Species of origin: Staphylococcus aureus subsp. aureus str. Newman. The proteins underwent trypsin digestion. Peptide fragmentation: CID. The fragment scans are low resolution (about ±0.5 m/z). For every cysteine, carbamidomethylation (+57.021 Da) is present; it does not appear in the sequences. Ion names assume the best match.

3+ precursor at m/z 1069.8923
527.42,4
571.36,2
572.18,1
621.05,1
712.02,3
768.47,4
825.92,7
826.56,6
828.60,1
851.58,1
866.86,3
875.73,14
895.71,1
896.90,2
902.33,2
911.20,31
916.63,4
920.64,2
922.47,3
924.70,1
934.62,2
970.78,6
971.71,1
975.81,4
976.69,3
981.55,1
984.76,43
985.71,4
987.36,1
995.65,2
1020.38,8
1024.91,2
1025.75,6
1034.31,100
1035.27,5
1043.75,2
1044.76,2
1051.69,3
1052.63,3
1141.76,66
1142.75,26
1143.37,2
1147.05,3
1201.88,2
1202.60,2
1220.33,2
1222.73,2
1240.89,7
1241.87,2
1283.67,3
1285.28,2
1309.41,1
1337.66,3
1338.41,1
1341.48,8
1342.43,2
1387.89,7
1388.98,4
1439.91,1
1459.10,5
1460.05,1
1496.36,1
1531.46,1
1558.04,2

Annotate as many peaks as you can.
- 527.42: y5+
- 916.63: y8+ +FEI
- 1141.76: y11+ +PGA
- 1240.89: y12+ +V
- 1387.89: y13+ +F
- 1558.04: y15+ +VA
- 712.02: b12++
- 768.47: b13++ +I
- 825.92: b14++ +D
- 875.73: b15++ +V
- 911.20: b16++ +A
- 984.76: b17++ +F
- 1034.31: b18++ +V
- 1341.48: b24++
- 1142.75: y11+ 13C
- 1241.87: y12+ 13C
- 1388.98: y13+ 13C

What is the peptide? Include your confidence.
DTLIRHDVNEDNIDVAFVPGAFEIPLVAK (almost certain)

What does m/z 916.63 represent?
At m/z 916.63: y8+, corresponding to the last 8 residues (FEIPLVAK), charge 1+.

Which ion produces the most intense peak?
m/z 1034.31 is identified as b18++, representing the first 18 residues (DTLIRHDVNEDNIDVAFV), charge 2+.

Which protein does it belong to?
6,7-dimethyl-8-ribityllumazine synthase (ribH, A6QHU9), residues 35 to 63.